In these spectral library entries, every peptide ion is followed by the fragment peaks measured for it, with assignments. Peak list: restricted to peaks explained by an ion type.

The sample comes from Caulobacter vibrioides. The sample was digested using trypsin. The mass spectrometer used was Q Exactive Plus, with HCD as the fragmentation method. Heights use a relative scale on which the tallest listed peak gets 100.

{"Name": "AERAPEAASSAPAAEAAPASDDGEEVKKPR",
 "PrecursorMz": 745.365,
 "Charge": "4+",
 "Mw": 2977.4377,
 "mz": [240.134,272.124,272.172,343.160,363.183,369.177,389.697,398.702,400.266,433.207,440.214,476.729,511.249,596.295,627.429,646.656,654.319,714.360,725.355,749.874,756.472,785.396,796.400,849.919,850.419,865.422,885.434,942.533,952.440,969.481,1013.500,1041.492,1057.557,1259.623,1427.714],
 "rel_int": [19,13,21,6,16,24,5,25,7,5,20,12,24,5,6,24,15,100,17,36,5,20,9,7,13,5,18,13,15,55,24,55,6,5,50],
 "annotation": ["int. APA","int. EAA","y2","int. SSAP","b7 2+","int. APEA","b8-H2O 2+","b8 2+","y3","b9-H2O 2+","int. PAAEA","b10-H2O 2+","int. PAAEAA","b13-H2O 2+","y5","y19 3+","b6","y13 2+","b7","y14 2+","y6","y15 2+","b8","y16 2+","y16 2+ 13C","b9-H2O","y17 2+","y8","b10-H2O","y19 2+","a11","b11","y9","y11","y13"]}
Reliability: confident, 99%

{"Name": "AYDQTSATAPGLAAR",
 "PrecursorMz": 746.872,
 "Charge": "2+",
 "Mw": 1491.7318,
 "mz": [136.076,175.119,207.113,235.108,244.092,279.097,317.192,327.129,345.140,350.134,407.157,563.299,567.324,584.350,655.386,756.433,827.476,914.504,1015.551,1258.627],
 "rel_int": [37,21,53,35,27,14,8,7,7,18,5,5,6,100,38,54,46,87,57,8],
 "annotation": ["imm(Y)","y1","a2","b2","int. DQ","int. YD","y3","int. DQT-H2O","int. DQT","b3","int. YDQ","y12-H2O 2+","y6-NH3","y6","y7","y8","y9","y10","y11","y13"]}
Reliability: confident, 99%

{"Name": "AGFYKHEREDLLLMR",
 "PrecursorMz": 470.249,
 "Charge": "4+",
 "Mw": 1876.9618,
 "mz": [136.076,157.108,158.092,175.119,286.151,289.133,292.165,306.159,411.859,419.244,532.327,583.976,587.815,602.981,617.286,645.412,656.346,673.831,720.391,801.921],
 "rel_int": [25,6,13,100,9,5,6,19,7,28,7,3,6,9,22,7,23,11,15,11],
 "annotation": ["imm(Y)","y1-H2O","y1-NH3","y1","int. ER","y2-NH3","int. YK","y2","b10 3+","y3","y4","y13 3+","y9 2+","y14 3+","b10 2+","y5","y10 2+","b11 2+","y11 2+","y12 2+"]}
Reliability: confident, 99%